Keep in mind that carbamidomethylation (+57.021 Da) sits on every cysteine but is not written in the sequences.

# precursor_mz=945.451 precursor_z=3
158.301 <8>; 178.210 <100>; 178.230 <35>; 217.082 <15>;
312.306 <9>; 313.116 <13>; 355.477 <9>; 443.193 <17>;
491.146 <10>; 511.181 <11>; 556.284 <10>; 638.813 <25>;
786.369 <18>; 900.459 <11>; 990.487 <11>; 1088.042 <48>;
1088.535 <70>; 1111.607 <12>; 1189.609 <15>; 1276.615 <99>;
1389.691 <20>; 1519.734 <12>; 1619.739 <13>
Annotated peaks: 1276.615 is y9, 1088.535 is y17^2 M+1, 1088.042 is y17^2, 638.813 is y9^2, 1389.691 is y10, 443.193 is internal PVMD, 217.082 is b2, 556.284 is internal PVMDL
Interpretation: SEDGASLPVMDLTELPK[GG]CTVCLER
Estimated confidence: 60%
Alternative assignments: something else - 40%
Precursor neutral mass: 2833.331 Da

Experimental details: The sample was prepared from Homo sapiens. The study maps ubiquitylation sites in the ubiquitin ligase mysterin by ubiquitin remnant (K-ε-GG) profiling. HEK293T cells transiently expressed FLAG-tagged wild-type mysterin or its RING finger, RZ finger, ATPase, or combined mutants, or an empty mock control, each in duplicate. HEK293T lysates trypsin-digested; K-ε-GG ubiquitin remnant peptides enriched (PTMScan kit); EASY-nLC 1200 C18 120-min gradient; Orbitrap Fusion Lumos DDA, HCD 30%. The sample: strain: HEK293T; material: cells; extract: K-ε-GG ubiquitin remnant peptide enrichment. Proteolysis: trypsin. Instrument = Orbitrap Fusion Lumos; fragmentation = HCD.